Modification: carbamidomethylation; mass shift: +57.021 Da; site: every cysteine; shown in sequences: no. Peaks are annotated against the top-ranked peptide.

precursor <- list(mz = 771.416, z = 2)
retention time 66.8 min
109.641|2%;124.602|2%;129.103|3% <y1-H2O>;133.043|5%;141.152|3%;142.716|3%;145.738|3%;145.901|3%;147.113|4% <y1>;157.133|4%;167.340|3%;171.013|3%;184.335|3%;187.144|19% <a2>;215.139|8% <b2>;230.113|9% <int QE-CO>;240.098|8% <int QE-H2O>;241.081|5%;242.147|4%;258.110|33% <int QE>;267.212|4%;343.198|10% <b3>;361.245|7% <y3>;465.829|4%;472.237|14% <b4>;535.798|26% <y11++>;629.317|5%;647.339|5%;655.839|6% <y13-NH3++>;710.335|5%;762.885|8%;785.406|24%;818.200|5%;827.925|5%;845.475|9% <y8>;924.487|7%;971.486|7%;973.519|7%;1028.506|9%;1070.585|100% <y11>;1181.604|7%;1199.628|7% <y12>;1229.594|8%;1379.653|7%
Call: TLQEPGAGAQEVTLK (99%)
Chemical formula: C66H112N18O24 | Monoisotopic mass: 1540.8097 Da | Bond coverage: 6 of 14 | From protein: Family with sequence similarity 171, member A1 (Fam171a1, A2ATK9) | Residues: 23-37 | Organism: Mus musculus
Further peaks fit a co-eluting peptide: LAQSNGWGVMVSHR [z=2] - 629.317 y5; 785.406 y7; 971.486 y8; 1028.506 y9; 1229.594 y11

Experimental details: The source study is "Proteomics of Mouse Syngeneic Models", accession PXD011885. The sample comes from Mus musculus. Lysis in 100 mM sodium carbonate; 20,000 g pellet as membrane fraction solubilised in RIPA; FASP digestion with trypsin/LysC; nano-LC C18 EASY-Spray column on Q Exactive, label-free (LFQ). Conditions of this sample: strain: LLCsr; tumor type: lung cancer; extract: membrane-enriched fraction. Digest: trypsin. Spectra were acquired by HCD fragmentation; the instrument was Q Exactive.